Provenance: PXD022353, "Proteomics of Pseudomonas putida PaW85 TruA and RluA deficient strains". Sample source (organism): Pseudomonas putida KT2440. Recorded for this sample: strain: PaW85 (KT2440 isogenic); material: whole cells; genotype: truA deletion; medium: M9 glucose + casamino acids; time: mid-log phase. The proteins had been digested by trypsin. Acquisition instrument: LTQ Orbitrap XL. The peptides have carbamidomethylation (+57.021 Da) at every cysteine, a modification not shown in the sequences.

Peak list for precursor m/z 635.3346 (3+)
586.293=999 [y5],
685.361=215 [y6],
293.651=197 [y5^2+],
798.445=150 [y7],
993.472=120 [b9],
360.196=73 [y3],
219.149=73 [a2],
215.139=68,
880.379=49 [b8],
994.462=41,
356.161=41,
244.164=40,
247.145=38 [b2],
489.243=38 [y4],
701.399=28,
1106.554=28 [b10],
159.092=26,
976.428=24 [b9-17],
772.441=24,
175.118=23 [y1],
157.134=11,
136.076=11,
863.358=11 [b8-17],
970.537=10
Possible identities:
* VFFNADGELLLVPEQGR: 99%
Share of listed intensity explained: 87%; Order not fixed by the main ion series: V1-F2, F3-E8, Q15-G16